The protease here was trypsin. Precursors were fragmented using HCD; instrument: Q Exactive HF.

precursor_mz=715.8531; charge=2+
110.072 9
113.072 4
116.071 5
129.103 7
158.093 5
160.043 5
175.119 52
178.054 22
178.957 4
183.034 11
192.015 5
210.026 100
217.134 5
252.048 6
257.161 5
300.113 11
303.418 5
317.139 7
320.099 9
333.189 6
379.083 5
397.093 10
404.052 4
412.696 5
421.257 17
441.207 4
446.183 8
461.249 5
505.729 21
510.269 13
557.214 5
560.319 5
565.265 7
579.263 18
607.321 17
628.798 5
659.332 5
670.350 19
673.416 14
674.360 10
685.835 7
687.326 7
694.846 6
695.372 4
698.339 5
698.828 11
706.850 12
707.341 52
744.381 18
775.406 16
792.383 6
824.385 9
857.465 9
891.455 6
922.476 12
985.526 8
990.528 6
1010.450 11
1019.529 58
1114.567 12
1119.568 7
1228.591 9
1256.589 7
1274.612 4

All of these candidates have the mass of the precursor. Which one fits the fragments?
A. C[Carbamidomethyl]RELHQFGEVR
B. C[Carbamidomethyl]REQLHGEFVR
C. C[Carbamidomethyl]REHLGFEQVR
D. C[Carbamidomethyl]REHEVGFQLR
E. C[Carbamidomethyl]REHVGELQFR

Answer: B (C[Carbamidomethyl]REQLHGEFVR). Matching b and y ions: 11 for A, 18 for B, 8 for C, 7 for D and 7 for E.

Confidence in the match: very strong, 99%
Fragment matches: 175.119 [y1], 421.257 [y3], 607.321 [y5], 744.381 [y6], 857.465 [y7], 985.526 [y8], 1114.567 [y9], 317.139 [b2], 446.183 [b3], 687.326 [b5], 824.385 [b6], 412.696 [b6++], 441.207 [b7++], 1010.450 [b8], 505.729 [b8++], 579.263 [b9++], 1256.589 [b10], 628.798 [b10++], 158.093 [y1-NH3], 257.161 [y2-NH3], 300.113 [b2-NH3], 557.214 [b4-NH3], 659.332 [a5], 1228.591 [a10], 706.850 [prec-H2O++], 707.341 [prec-NH3++], 110.072 [imm(H)]